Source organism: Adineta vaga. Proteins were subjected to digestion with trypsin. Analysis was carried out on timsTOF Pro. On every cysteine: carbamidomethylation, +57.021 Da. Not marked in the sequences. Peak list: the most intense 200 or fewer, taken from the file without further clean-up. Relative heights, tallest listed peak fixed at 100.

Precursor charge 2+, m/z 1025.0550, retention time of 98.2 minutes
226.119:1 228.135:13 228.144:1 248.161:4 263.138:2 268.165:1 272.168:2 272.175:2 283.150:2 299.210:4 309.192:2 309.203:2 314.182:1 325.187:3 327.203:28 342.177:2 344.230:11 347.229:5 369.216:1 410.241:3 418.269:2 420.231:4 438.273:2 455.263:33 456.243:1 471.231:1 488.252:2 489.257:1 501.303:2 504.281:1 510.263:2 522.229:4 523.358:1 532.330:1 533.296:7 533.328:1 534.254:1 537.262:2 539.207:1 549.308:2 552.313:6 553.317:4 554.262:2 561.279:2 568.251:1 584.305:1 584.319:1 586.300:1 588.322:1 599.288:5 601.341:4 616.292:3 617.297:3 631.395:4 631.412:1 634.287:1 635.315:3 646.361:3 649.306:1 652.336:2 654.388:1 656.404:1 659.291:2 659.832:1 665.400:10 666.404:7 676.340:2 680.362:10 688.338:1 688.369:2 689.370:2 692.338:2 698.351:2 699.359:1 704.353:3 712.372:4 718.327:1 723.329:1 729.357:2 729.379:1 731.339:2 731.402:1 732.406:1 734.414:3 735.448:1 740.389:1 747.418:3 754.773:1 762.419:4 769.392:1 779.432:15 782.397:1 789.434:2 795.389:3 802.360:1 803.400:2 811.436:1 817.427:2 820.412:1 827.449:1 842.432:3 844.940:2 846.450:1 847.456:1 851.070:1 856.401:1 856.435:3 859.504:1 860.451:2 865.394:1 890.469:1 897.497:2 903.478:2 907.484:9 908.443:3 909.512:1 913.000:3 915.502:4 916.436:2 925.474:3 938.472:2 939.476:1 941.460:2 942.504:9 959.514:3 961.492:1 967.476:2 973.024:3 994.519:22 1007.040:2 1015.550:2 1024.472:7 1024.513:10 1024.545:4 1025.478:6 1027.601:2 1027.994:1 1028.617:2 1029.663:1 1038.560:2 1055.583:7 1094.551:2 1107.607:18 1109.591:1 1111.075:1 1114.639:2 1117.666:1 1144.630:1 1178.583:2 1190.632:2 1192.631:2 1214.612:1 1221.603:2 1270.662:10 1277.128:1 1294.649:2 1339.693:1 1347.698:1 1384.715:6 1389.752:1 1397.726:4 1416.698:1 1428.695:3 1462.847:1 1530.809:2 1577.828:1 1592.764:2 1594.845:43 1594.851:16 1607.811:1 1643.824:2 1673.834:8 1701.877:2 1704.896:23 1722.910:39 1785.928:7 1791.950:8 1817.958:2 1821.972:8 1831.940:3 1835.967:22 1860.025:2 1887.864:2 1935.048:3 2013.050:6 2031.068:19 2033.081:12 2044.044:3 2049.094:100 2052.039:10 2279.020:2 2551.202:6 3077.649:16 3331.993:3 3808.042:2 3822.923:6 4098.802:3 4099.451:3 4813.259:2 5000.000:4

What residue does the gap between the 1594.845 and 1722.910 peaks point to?
Delta = 128.065; match: glutamine (Q) (residue mass 128.059).

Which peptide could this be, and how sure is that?
NLVQPLNYLSQAFDVVTK
Reliability: very high

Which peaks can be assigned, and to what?
ion	m/z
internal QP	226.119
b2	228.135
y2	248.161
a3	299.210
b3-H2O	309.192
internal VQP	325.187
b3	327.203
y3	347.229
internal LVQP	438.273
b4	455.263
internal PLNY	488.252
internal PLNY 13C	489.257
internal LNYL	504.281
b5	552.313
b5 13C	553.317
b6	665.400
b6 13C	666.404
internal PLNYLS	688.369
y13-H2O^2+	740.389
b7-NH3	762.419
b7	779.432
y8-NH3	890.469
y8	907.484
b8-NH3	925.474
b8	942.504
y17-NH3^2+	959.514
y9	994.519
b9-NH3	1038.560
b9	1055.583
y10	1107.607
b11	1270.662
y12	1384.715
y14-NH3	1577.828
y14	1594.845
y15-H2O	1704.896
y15	1722.910
y16	1821.972
y17	1935.048
precursor	2049.094

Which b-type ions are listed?
b2, b3, b4, b5, b6, b7, b8, b9 and b11.